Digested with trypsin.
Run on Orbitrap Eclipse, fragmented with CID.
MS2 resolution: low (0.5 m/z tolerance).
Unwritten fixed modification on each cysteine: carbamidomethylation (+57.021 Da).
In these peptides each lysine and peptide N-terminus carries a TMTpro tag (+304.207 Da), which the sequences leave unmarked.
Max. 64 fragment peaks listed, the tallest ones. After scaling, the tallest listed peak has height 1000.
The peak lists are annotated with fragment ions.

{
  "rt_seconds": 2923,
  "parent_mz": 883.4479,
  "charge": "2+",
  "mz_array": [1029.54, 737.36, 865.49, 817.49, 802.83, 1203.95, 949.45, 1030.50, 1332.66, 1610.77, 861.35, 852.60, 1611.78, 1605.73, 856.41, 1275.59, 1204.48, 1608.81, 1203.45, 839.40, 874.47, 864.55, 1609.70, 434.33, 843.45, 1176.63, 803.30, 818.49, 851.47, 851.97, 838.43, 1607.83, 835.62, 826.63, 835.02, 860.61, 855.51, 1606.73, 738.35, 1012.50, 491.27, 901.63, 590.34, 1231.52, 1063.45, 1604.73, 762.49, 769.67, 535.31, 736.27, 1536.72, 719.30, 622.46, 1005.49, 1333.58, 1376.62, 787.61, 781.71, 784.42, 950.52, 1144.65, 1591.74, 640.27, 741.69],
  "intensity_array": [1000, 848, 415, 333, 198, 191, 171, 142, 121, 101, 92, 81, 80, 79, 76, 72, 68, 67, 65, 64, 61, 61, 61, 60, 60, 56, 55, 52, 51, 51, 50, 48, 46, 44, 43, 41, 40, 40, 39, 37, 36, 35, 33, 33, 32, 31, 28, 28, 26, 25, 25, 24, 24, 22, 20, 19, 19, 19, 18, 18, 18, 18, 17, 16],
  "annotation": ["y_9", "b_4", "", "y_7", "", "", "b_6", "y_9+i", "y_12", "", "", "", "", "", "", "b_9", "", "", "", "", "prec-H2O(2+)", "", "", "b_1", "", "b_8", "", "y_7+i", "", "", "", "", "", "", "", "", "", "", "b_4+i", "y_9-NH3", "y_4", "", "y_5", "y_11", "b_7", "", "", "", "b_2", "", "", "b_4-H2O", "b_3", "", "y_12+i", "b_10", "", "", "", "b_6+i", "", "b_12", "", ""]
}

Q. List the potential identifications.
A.
1) ETSDPDNIVTTNR (secure)